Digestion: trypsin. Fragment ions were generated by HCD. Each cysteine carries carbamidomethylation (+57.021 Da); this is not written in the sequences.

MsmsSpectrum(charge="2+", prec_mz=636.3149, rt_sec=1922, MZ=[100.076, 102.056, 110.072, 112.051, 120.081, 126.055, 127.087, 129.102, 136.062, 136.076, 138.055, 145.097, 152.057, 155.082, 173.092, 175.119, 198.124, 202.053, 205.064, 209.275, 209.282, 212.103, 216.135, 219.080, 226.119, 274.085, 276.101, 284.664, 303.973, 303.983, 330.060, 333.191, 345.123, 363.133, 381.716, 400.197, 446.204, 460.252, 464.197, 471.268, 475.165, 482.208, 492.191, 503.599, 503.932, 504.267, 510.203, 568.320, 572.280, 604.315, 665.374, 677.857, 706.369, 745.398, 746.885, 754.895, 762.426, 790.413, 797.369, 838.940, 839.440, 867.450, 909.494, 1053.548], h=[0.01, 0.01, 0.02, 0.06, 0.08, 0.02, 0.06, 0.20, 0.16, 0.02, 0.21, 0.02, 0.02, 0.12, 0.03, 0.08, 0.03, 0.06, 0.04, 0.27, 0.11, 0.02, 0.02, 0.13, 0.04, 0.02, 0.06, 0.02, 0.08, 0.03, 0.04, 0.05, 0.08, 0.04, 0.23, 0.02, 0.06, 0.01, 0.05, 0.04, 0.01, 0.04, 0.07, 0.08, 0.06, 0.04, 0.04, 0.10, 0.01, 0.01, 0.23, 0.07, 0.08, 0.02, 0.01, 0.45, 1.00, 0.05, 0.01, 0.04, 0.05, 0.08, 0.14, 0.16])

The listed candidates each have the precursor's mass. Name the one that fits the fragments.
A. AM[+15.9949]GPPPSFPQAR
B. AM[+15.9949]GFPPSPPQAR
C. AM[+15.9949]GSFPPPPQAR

Chosen: C (AM[+15.9949]GSFPPPPQAR).

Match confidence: 99%
Marked peaks:
m/z 120.081: imm(F)
m/z 155.082: b2-CH4SO+
m/z 175.119: y1+
m/z 198.124: internal-PQ-CO
m/z 205.064: internal-M[+15.9949]G
m/z 212.103: b3-CH4SO+
m/z 219.080: b2+
m/z 226.119: internal-PQ
m/z 276.101: b3+
m/z 333.191: y6++
m/z 345.123: b4-H2O+
m/z 363.133: b4+
m/z 381.716: y7++
m/z 446.204: b5-CH4SO+
m/z 471.268: y4+
m/z 482.208: a5+
m/z 492.191: b5-H2O+
m/z 510.203: b5+
m/z 568.320: y5+
m/z 604.315: precursor-CH4SO++
m/z 665.374: y6+
m/z 745.398: y7-NH3+
m/z 762.426: y7+
m/z 909.494: y8+
m/z 1053.548: y10+